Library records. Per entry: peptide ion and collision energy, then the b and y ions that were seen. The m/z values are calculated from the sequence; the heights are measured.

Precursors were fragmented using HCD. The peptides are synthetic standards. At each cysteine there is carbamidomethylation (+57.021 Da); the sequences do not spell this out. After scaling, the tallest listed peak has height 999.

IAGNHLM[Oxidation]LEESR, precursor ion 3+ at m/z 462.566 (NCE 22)
{175.119, 1} "y(1)"
{185.128, 96} "b(2)"
{262.151, 29} "y(2)"
{303.672, 3} "b(6)^2"
{317.164, 2} "y(5)^2"
{377.189, 12} "b(7)^2"
{390.681, 2} "y(6)^2"
{391.194, 19} "y(3)"
{433.731, 5} "b(8)^2"
{447.223, 9} "y(7)^2"
{493.252, 17} "b(5)"
{498.253, 5} "b(9)^2"
{515.753, 29} "y(8)^2"
{520.236, 16} "y(4)"
{562.774, 2} "b(10)^2"
{572.774, 14} "y(9)^2"
{601.285, 633} "y(10)^2"
{633.320, 26} "y(5)"
{636.804, 999} "y(11)^2"
{753.371, 9} "b(7)"
{780.356, 25} "y(6)"
{893.440, 13} "y(7)"

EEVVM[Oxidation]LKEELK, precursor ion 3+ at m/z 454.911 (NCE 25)
{147.113, 59} "y(1)"
{259.092, 34} "b(2)"
{260.197, 125} "y(2)"
{323.692, 20} "y(5)^2"
{380.234, 68} "y(6)^2"
{389.239, 12} "y(3)"
{423.225, 6} "b(7)^2"
{453.752, 584} "y(7)^2"
{503.286, 999} "y(8)^2"
{518.282, 41} "y(4)"
{552.820, 801} "y(9)^2"
{617.342, 59} "y(10)^2"
{646.377, 44} "y(5)"
{759.461, 66} "y(6)"
{845.444, 31} "b(7)"
{906.496, 46} "y(7)"

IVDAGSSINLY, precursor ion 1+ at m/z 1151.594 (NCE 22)
{213.160, 3} "b(2)"
{295.165, 6} "y(2)"
{328.187, 11} "b(3)"
{399.224, 18} "b(4)"
{409.208, 31} "y(3)"
{456.245, 30} "b(5)"
{522.292, 22} "y(4)"
{543.277, 90} "b(6)"
{609.324, 45} "y(5)"
{630.309, 199} "b(7)"
{696.356, 43} "y(6)"
{743.393, 354} "b(8)"
{753.378, 97} "y(7)"
{824.415, 82} "y(8)"
{857.436, 417} "b(9)"
{939.442, 107} "y(9)"
{970.520, 999} "b(10)"
{1038.510, 7} "y(10)"

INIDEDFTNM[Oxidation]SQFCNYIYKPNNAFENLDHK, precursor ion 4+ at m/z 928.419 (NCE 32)
{147.113, 145} "y(1)"
{228.134, 999} "b(2)"
{284.172, 436} "y(2)"
{341.218, 117} "b(3)"
{399.199, 98} "y(3)"
{456.245, 87} "b(4)"
{585.288, 58} "b(5)"
{626.326, 118} "y(5)"
{649.810, 210} "y(11)^2"
{700.315, 100} "b(6)"
{713.857, 199} "y(12)^2"
{755.368, 114} "y(6)"
{795.389, 202} "y(13)^2"
{847.383, 71} "b(7)"
{851.931, 137} "y(14)^2"
{902.437, 175} "y(7)"
{933.463, 136} "y(15)^2"
{973.474, 63} "y(8)"
{990.484, 123} "y(16)^2"
{1070.500, 193} "y(17)^2"
{1087.517, 87} "y(9)"
{1144.034, 250} "y(18)^2"
{1251.579, 102} "y(20)^2"
{1298.612, 665} "y(11)"
{1589.771, 102} "y(13)"

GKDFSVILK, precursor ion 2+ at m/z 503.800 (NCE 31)
{147.113, 420} "y(1)"
{186.124, 514} "b(2)"
{260.197, 320} "y(2)"
{301.151, 190} "b(3)"
{373.281, 147} "y(3)"
{448.219, 58} "b(4)"
{472.349, 40} "y(4)"
{475.289, 138} "y(8)^2"
{559.381, 171} "y(5)"
{634.320, 143} "b(6)"
{706.450, 340} "y(6)"
{747.404, 160} "b(7)"
{821.477, 999} "y(7)"
{860.488, 49} "b(8)"

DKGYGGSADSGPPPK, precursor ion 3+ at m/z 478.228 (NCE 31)
{147.113, 515} "y(1)"
{171.113, 94} "y(3)^2"
{219.639, 275} "y(4)^2"
{244.129, 98} "b(2)"
{244.166, 482} "y(2)"
{261.121, 187} "b(5)^2"
{291.666, 122} "y(6)^2"
{341.218, 779} "y(3)"
{438.271, 756} "y(4)"
{464.214, 172} "b(4)"
{495.293, 712} "y(5)"
{521.235, 138} "b(5)"
{578.257, 398} "b(6)"
{582.325, 880} "y(6)"
{595.278, 211} "y(13)^2"
{659.325, 158} "y(14)^2"
{665.289, 475} "b(7)"
{697.352, 999} "y(7)"
{736.326, 193} "b(8)"
{768.389, 230} "y(8)"
{851.353, 132} "b(9)"

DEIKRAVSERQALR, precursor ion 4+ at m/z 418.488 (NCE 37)
{175.119, 326} "y(1)"
{215.138, 53} "y(5)^3"
{245.077, 139} "b(2)"
{288.203, 62} "y(2)"
{321.682, 9} "b(5)^2"
{322.204, 169} "y(5)^2"
{359.240, 119} "y(3)"
{386.725, 35} "y(6)^2"
{395.551, 8} "b(10)^3"
{395.899, 205} "y(10)^3"
{430.241, 313} "y(7)^2"
{438.597, 596} "y(11)^3"
{476.292, 999} "y(12)^3"
{479.775, 114} "y(8)^2"
{487.299, 158} "y(4)"
{515.294, 304} "y(9)^2"
{519.306, 262} "y(13)^3"
{593.344, 12} "y(10)^2"

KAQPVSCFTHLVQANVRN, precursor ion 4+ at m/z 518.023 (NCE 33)
{110.071, 571} "Imm-H"
{133.061, 924} "y(1)"
{200.139, 116} "b(2)"
{262.663, 74} "b(5)^2"
{289.162, 272} "y(2)"
{306.179, 171} "b(6)^2"
{328.198, 999} "b(3)"
{388.230, 480} "y(3)"
{425.251, 704} "b(4)"
{502.273, 783} "y(4)"
{524.319, 280} "b(5)"
{525.794, 176} "y(9)^2"
{573.310, 835} "y(5)"
{576.318, 157} "y(10)^2"
{578.782, 656} "b(10)^2"
{581.298, 63} "y(15)^3"
{611.351, 111} "b(6)"
{635.324, 636} "b(11)^2"
{649.852, 245} "y(11)^2"
{684.858, 641} "b(12)^2"
{701.369, 401} "y(6)"
{729.867, 158} "y(12)^2"
{748.888, 252} "b(13)^2"
{771.382, 77} "b(7)"
{773.383, 681} "y(13)^2"
{800.437, 340} "y(7)"
{871.444, 78} "y(15)^2"
{913.521, 202} "y(8)"
{1019.498, 59} "b(9)"
{1050.580, 58} "y(9)"

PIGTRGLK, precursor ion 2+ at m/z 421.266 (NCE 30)
{147.113, 737} "y(1)"
{211.144, 477} "b(2)"
{260.197, 115} "y(2)"
{291.672, 258} "b(6)^2"
{317.218, 10} "y(3)"
{372.740, 18} "y(7)^2"
{582.336, 999} "b(6)"
{695.420, 550} "b(7)"

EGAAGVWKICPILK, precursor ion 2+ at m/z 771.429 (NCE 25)
{147.113, 294} "y(1)"
{187.071, 50} "b(2)"
{258.108, 197} "b(3)"
{260.197, 382} "y(2)"
{329.146, 102} "b(4)"
{386.167, 152} "b(5)"
{470.334, 378} "y(4)"
{485.235, 348} "b(6)"
{529.315, 45} "y(8)^2"
{536.766, 58} "b(10)^2"
{578.849, 79} "y(9)^2"
{585.292, 37} "b(11)^2"
{607.360, 288} "y(10)^2"
{630.364, 275} "y(5)"
{641.834, 156} "b(12)^2"
{642.878, 327} "y(11)^2"
{671.315, 207} "b(7)"
{678.397, 174} "y(12)^2"
{698.376, 152} "b(13)^2"
{706.908, 308} "y(13)^2"
{743.448, 326} "y(6)"
{799.410, 91} "b(8)"
{871.543, 411} "y(7)"
{912.494, 204} "b(9)"
{1057.623, 999} "y(8)"
{1072.524, 311} "b(10)"
{1156.691, 125} "y(9)"
{1213.713, 298} "y(10)"
{1282.661, 249} "b(12)"
{1284.750, 86} "y(11)"
{1395.745, 152} "b(13)"

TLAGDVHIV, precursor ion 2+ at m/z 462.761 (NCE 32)
{118.086, 103} "y(1)"
{215.139, 880} "b(2)"
{231.170, 46} "y(2)"
{286.176, 64} "b(3)"
{368.229, 600} "y(3)"
{467.298, 233} "y(4)"
{582.325, 33} "y(5)"
{639.346, 299} "y(6)"
{710.383, 999} "y(7)"
{823.467, 49} "y(8)"